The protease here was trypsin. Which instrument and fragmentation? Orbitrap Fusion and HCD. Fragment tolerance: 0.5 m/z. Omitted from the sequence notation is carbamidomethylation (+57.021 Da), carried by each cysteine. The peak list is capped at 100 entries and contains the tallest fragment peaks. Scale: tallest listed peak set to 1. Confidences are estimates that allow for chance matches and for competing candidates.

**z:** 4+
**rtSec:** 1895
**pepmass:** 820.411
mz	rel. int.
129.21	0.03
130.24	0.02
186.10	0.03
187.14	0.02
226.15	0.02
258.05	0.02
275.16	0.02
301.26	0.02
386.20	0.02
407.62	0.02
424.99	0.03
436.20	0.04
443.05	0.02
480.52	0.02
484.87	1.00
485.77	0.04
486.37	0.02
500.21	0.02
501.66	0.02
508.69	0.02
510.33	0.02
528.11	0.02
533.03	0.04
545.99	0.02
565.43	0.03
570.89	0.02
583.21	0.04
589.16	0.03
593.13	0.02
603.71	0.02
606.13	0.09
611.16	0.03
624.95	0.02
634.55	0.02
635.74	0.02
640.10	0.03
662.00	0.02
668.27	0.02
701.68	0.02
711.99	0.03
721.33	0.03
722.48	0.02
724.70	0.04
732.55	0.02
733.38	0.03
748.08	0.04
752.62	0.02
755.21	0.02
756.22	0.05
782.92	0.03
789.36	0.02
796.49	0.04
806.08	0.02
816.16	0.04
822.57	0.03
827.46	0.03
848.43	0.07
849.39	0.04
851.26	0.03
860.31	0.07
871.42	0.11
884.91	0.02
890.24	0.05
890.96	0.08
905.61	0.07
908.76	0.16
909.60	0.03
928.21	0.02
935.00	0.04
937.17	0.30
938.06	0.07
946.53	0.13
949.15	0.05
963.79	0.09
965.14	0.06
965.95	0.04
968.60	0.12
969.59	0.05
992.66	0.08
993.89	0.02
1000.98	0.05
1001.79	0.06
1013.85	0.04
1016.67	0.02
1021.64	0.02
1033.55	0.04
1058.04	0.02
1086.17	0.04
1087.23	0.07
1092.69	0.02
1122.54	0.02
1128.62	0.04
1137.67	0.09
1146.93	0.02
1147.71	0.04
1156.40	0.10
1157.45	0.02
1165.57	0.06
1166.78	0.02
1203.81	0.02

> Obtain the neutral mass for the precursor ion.
3277.615 Da, from (m/z − 1.00728) × 4.

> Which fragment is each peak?
275.16: y(3)
484.87: y(10) 2+
606.13: y(20) 3+
668.27: b(8)
871.42: y(9)
908.76: y(20) 2+
937.17: y(21) 2+
946.53: y(32) 3+
968.60: y(10)
969.59: y(10) iso1
1086.17: y(24) 2+
1137.67: a(14)
1156.40: b(27) 2+ or y(26)-H2O 2+
1165.57: b(14)

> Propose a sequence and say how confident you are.
- AGEQGPAGPQGSAGLQGPPGAAGPKGDPGPKGEQGAK, probability 0.99